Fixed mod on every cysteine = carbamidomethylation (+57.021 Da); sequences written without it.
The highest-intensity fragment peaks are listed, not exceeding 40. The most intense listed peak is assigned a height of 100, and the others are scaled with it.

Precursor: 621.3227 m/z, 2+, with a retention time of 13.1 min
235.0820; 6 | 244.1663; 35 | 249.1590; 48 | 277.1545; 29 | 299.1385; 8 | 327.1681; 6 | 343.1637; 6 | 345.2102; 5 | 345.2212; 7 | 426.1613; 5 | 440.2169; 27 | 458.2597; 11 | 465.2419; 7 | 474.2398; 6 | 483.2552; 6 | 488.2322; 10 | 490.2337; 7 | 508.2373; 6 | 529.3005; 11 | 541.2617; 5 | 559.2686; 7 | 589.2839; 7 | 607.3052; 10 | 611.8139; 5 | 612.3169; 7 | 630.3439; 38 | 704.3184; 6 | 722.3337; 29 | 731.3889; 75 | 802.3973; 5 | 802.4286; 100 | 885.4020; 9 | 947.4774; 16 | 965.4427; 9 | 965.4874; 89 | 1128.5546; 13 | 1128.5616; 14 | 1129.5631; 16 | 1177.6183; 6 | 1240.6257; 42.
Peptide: IYYATTAVDPK
Estimated confidence: 0.99
PTMs: none
Monoisotopic mass: 1240.6340 Da
Precursor mass error: -2.5 ppm
Explained intensity: 70%
Bonds covered: 8 of 10
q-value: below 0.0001
Precursor neutral mass: 1240.631 Da
Interpreted peaks: 244.1663 y2; 249.1590 a2; 277.1545 b2; 440.2169 b3; 458.2597 y4; 474.2398 y9-H2O++; 483.2552 y9++; 529.3005 y5; 612.3169 parent-H2O++; 630.3439 y6; 731.3889 y7; 802.4286 y8; 947.4774 y9-H2O; 965.4874 y9; 1128.5546 y10; 1129.5631 y10 isotope

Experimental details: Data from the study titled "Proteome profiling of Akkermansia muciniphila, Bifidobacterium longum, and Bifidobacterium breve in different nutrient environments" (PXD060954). Sample: Akkermansia muciniphila ATCC BAA-835. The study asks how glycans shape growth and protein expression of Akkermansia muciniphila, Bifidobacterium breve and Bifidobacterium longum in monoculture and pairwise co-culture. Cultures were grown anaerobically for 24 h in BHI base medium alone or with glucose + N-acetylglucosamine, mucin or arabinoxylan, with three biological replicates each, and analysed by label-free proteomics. Cell pellets lysed in 8 M urea, reduced, FASP alkylation and trypsin digestion, C18 ZipTip desalting; nanoElute C18 (25 cm Aurora) separation on a timsTOF Pro in positive DDA-PASEF mode; spectral counting (NSAF) quantification. Experimental condition: strain: ATCC BAA-835; treatment: monoculture; medium: BHI base medium; material: cell pellet; time: 24 h. Peptides were generated by digestion with trypsin. Instrument of acquisition: timsTOF Pro.